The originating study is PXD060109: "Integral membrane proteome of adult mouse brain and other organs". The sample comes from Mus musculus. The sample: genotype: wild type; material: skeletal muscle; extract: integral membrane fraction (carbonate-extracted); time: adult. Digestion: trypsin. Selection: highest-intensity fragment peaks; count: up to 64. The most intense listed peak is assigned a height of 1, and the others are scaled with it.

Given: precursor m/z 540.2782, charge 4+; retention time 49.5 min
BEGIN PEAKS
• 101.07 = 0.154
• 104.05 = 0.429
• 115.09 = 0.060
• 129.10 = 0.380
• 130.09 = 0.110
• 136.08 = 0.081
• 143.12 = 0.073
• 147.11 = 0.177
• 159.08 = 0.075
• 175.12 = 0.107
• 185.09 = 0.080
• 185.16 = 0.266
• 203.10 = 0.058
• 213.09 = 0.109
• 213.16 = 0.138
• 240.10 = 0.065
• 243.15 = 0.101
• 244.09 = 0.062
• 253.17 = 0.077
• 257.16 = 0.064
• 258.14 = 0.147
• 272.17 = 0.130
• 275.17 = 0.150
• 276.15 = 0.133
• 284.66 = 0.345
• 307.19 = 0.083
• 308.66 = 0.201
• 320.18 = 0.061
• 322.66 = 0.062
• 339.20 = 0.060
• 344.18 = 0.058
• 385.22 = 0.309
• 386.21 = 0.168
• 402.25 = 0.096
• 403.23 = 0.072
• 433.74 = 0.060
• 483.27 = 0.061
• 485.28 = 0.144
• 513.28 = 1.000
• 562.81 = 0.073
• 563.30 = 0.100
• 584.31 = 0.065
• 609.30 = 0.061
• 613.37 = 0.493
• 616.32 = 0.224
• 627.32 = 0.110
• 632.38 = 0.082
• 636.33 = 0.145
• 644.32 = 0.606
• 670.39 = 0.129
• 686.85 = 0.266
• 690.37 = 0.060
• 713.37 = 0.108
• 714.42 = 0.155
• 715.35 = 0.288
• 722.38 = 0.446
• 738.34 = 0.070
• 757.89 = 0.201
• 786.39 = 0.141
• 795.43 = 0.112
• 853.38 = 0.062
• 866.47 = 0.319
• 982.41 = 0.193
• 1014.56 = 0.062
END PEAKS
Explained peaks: y1 +K at 147.11, y2 +Q at 275.17, y3 +Q at 403.23, y5 +PL at 613.37, y5++ at 307.19, y6 +T at 714.42, y8 +DK[Carbamidomethyl] at 1014.56, y10++ +EQ at 636.33, y11++ +T at 686.85, y12++ +A at 722.38, y13++ +A at 757.89, b3 +IRD at 385.22, b4 +Q at 513.28, b5 +M at 644.32, b5++ at 322.66, b6 +A at 715.35, b7 +A at 786.39, y1-H2O at 129.10, y1-NH3 at 130.09, y2-H2O at 257.16, y2-NH3 at 258.14, y9-H2O++ at 562.81, y9-NH3++ at 563.30, y12-H2O++ at 713.37, b2-NH3 at 253.17, a4 at 485.28, a5 at 616.32, int DQ at 244.09, int PLQ at 339.20, Imm-Q at 101.07, Imm-M at 104.05
What it could be:
1) IRDQMAATEQDK[Carbamidomethyl]TPLQQK (0.60)
2) IRDQMAATEQD[Carbamidomethyl]KTPLQQK (0.10)
The fragments leave the site open.